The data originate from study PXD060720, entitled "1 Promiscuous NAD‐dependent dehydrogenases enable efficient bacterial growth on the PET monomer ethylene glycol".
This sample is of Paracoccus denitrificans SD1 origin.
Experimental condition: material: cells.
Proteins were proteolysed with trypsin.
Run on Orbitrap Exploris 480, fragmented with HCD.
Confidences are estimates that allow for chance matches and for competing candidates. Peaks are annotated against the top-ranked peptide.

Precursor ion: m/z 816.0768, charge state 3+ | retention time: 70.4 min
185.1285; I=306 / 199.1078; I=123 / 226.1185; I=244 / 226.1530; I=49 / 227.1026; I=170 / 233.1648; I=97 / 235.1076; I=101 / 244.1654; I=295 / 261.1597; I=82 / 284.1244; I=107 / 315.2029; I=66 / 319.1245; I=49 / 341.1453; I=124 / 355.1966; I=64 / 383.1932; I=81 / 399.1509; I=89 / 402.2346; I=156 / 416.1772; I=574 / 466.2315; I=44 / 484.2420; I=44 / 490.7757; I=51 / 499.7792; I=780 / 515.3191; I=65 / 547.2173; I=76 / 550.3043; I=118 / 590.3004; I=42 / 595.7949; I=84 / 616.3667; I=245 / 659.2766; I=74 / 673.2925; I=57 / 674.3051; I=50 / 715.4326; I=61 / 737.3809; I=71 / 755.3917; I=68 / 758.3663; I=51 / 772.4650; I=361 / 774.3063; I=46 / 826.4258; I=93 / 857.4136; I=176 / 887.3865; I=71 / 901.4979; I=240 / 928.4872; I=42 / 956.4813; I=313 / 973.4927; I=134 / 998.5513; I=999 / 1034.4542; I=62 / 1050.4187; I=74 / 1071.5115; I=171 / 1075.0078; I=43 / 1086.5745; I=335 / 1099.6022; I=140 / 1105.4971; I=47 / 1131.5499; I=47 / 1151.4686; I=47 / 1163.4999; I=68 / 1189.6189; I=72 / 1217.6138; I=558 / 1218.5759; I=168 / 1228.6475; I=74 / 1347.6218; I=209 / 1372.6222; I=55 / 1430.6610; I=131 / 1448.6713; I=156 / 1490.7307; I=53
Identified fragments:
244.1654	y2 +PK
315.2029	y3 +A
402.2346	y4 +S
515.3191	y5 +I
616.3667	y6 +T
715.4326	y7 +V
901.4979	y9 +EG
998.5513	y10 +P
499.7792	y10(2+)
1099.6022	y11 +T
550.3043	y11(2+)
1228.6475	y12 +E
1490.7307	y14 +N(deam)F
1075.0078	y20(2+)
1131.5499	y21(2+) +L
185.1285	b2 +LA
857.4136	b8
956.4813	b9 +V
1071.5115	b10 +N(deam)
1218.5759	b11 +F
1347.6218	b12 +E
1448.6713	b13 +T
226.1530	y2-H2O
490.7757	y10-H2O(2+)
1430.6610	b13-H2O
928.4872	a9
199.1078	int. TP
227.1026	int. PE
284.1244	int. PEG
383.1932	int. PEGV
484.2420	int. PEGVT
First choice: LALGYSHDVN(deam)FETPEGVTISAPK, very strong
PTMs: deamidation on N10
Theoretical neutral mass: 2445.2064 Da
Share of listed intensity explained: 58%
Bonds covered: 15 of 22
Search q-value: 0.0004
Species: Paracoccus denitrificans
Neutral mass: 2445.209 Da
Residues whose order the peaks leave open: L1-A2, G4-D8, E15-G16, P22-K23